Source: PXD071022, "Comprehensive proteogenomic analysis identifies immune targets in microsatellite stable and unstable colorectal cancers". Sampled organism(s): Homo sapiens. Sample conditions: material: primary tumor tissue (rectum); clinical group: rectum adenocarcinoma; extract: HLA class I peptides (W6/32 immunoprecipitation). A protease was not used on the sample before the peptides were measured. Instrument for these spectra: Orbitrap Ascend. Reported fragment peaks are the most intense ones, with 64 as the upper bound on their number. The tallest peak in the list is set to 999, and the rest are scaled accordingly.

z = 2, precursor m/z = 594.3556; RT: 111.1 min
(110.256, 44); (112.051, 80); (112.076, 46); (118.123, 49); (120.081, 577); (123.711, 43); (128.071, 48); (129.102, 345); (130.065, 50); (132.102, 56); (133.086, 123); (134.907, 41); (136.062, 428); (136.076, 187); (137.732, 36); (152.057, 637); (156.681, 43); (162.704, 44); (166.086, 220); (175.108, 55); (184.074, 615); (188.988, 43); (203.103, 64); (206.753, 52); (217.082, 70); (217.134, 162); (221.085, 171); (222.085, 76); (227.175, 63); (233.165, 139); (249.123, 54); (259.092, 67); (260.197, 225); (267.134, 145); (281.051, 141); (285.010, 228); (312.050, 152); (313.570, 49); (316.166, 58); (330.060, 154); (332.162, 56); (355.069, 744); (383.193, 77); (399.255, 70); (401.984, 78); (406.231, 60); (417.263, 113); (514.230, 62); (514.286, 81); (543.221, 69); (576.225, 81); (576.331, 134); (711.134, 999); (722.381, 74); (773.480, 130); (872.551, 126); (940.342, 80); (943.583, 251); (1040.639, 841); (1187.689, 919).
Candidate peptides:
1. FPAVDSVLVKL, secure
Calculated monoisotopic mass: 1186.6962 Da; Error: +0.4 ppm; Bond coverage: 6 of 10; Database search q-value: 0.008; Protein's organism: Homo sapiens; Stretches of unproven order: D5-V9
Explained peaks: 132.102 y1 +L, 260.197 y2 +K, 773.480 y7, 872.551 y8 +V, 943.583 y9 +A, 1040.639 y10 +P, 316.166 b3 +FPA, 217.134 a2, 383.193 int(PAVD), 120.081 imm(F)